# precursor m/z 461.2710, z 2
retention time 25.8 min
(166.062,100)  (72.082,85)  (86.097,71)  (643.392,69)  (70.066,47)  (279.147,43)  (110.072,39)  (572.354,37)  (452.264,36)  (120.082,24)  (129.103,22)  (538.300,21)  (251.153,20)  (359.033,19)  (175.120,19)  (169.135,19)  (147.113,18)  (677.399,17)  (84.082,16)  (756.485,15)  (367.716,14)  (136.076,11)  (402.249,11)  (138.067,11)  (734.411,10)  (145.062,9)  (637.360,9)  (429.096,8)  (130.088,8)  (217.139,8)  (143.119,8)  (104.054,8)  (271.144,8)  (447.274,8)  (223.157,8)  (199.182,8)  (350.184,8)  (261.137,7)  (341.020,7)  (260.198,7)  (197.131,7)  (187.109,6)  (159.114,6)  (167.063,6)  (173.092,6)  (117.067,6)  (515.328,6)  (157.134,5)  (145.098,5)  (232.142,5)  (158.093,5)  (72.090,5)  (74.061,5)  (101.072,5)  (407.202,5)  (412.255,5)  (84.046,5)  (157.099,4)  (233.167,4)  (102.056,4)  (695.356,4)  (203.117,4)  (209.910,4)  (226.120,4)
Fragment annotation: [(72.082, "V immonium"), (86.097, "L/I immonium"), (110.072, "H immonium"), (129.103, "internal-VG-CO"), (138.067, "a1"), (157.099, "internal-VG"), (158.093, "y1-NH3"), (166.062, "b1"), (167.063, "b1 M+1"), (175.120, "y1"), (232.142, "y2"), (251.153, "a2"), (261.137, "b2-H2O"), (279.147, "b2"), (350.184, "b3"), (402.249, "y4"), (407.202, "b4"), (452.264, "precursor-H2O++"), (515.328, "y5"), (572.354, "y6"), (643.392, "y7"), (756.485, "y8")]
Top hit: [Formyl]-HLAGLAVGR
Certainty: high, 90%
Modifications: formylation on the N-terminus
Formula: C40H68N14O11
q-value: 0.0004

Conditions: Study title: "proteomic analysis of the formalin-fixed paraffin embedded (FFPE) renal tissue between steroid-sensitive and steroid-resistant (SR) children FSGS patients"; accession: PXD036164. The sample derives from Homo sapiens. Digestion of the proteins employed trypsin. Which instrument and fragmentation? Q Exactive HF and HCD.